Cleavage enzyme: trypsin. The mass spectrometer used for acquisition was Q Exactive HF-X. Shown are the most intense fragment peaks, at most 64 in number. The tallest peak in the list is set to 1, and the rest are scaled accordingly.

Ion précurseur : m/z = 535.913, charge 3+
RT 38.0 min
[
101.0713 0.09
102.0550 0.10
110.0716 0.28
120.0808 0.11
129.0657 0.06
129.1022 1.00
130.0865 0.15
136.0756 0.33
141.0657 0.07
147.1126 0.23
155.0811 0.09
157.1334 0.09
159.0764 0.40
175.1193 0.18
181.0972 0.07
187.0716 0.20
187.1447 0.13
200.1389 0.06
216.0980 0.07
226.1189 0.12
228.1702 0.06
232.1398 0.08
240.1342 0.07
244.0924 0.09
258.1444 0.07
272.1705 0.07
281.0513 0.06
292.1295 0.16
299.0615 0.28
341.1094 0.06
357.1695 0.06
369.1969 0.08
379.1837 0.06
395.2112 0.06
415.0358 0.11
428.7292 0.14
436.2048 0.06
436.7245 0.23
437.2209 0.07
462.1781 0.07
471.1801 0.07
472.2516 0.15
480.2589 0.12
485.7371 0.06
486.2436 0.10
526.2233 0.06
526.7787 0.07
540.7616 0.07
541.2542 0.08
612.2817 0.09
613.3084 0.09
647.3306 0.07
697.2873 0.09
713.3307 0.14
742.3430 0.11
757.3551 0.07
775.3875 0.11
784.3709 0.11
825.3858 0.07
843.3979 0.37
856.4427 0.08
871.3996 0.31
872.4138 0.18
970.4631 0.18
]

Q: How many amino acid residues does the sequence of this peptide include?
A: A total of 15 residues.

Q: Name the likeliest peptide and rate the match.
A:
1) DAGTYQVSATNEHGR (confidence 99%)

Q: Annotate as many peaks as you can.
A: 159.0764 (a2), 136.0756 (Imm-Y), 871.3996 (y8), 110.0716 (Imm-H), 187.0716 (b2), 175.1193 (y1), 970.4631 (y9), 713.3307 (y6), 784.3709 (y7), 102.0550 (Imm-E), 244.0924 (b3), 612.2817 (y5), 101.0713 (Imm-Q), 369.1969 (y3), 232.1398 (y2), 541.2542 (y10-NH3²⁺), 240.1342 (internal VSA-H2O), 216.0980 (a3), 258.1444 (internal VSA), 540.7616 (y10-H2O²⁺), 357.1695 (y6²⁺), 436.2048 (y8²⁺), 485.7371 (y9²⁺)

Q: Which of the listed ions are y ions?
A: y1, y2, y3, y5, y6, y7, y8 and y9.